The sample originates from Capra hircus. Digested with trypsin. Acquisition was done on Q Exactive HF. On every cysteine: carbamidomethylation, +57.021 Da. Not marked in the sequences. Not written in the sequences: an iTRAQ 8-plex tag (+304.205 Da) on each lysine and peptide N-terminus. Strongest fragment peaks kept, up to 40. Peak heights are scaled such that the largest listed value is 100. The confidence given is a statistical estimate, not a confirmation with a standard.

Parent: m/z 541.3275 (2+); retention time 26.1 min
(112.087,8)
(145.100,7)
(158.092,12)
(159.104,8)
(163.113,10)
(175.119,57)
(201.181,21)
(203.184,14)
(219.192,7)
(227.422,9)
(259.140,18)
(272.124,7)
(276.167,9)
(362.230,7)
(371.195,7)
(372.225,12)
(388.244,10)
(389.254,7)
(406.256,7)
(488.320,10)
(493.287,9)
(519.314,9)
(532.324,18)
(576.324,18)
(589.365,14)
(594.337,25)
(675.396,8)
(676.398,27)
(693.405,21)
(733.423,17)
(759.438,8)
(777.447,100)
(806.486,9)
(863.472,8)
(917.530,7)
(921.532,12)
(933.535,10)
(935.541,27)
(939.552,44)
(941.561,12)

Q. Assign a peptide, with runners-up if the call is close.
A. TSTVLTR [confident]

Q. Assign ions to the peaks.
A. {"175.119": "y1", "276.167": "y2", "389.254": "y3", "488.320": "y4", "589.365": "y5", "676.398": "y6", "406.256": "b1", "493.287": "b2", "594.337": "b3", "693.405": "b4", "806.486": "b5", "158.092": "y1-NH3", "259.140": "y2-NH3", "372.225": "y3-NH3", "576.324": "b3-H2O", "675.396": "b4-H2O", "532.324": "precursor-H2O++", "112.087": "imm(R-NH3)"}